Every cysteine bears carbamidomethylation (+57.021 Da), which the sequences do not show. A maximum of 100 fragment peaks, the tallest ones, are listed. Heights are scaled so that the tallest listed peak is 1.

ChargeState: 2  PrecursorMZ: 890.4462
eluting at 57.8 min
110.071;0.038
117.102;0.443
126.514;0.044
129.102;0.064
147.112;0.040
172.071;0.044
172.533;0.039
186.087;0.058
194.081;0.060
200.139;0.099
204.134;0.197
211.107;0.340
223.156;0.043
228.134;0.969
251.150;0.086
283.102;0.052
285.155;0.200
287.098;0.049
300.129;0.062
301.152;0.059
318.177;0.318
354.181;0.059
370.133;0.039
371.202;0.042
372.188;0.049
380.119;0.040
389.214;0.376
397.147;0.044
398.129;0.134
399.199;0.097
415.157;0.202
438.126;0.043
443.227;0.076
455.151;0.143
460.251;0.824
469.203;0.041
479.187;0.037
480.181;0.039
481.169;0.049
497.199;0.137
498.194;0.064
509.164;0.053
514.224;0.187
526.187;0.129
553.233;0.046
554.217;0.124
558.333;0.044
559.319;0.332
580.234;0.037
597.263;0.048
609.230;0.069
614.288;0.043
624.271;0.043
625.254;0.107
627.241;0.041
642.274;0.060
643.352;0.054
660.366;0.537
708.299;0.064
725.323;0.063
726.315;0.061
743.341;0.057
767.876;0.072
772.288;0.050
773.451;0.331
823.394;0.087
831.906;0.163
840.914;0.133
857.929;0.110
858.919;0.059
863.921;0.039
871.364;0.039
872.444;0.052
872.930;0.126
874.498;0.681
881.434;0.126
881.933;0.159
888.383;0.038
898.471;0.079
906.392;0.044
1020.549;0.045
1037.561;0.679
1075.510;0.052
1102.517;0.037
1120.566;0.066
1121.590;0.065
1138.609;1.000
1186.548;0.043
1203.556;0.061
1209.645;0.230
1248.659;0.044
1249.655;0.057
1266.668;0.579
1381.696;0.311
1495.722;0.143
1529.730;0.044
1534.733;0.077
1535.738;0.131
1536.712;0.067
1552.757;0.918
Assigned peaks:
* 1138.61 = y11
* 228.13 = b2
* 1552.76 = y16
* 460.25 = y5
* 874.50 = y9
* 1037.56 = y10
* 1266.67 = y13
* 660.37 = y7
* 389.21 = y4
* 211.11 = b2-NH3
* 559.32 = y6
* 773.45 = y8
* 318.18 = y3
* 1381.70 = y14
* 1209.65 = y12
* 415.16 = internal-QGND
* 285.16 = b3
* 204.13 = y2
* 514.22 = b5
* 831.91 = y17-H2O++
* 881.93 = precursor-NH3++
* 497.20 = b5-NH3
* 840.91 = y17++
* 1535.74 = y16-NH3
* 881.43 = precursor-H2O++
* 554.22 = b6-NH3
* 625.25 = b7-NH3
* 200.14 = a2
* 399.20 = b4
* 443.23 = y5-NH3
* 767.88 = y16-H2O++
* 1121.59 = y11-NH3
* 129.10 = y1-H2O
* 725.32 = b8-H2O
* 300.13 = internal-QGN
* 1203.56 = b12-H2O
* 301.15 = y3-NH3
* 186.09 = internal-QG
* 1249.66 = y13-H2O 13C
* 287.10 = internal-GND
* 372.19 = y4-NH3
* 553.23 = b6-H2O
* 906.39 = b9
* 172.07 = internal-GN
* 1248.66 = y13-H2O
* 624.27 = b7-H2O
* 371.20 = y4-H2O
* 147.11 = y1
* 888.38 = b9-H2O
* 1102.52 = b11-H2O
Likeliest peptide: VQGNDGATYTLTVAANGK
Certainty: 99%
Other possibilities: none close
Mods: none
Formula: C75H122N22O28
Calculated mass: 1778.8799 Da
Explained intensity: 77%
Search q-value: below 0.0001
Observed mass: 1778.878 Da
Stretches of unproven order: none

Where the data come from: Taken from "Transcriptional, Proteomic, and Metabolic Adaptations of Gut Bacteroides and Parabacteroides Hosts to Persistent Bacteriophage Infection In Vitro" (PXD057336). Enzymatic digestion was performed using trypsin. Which instrument and fragmentation? Orbitrap Exploris 480 and HCD.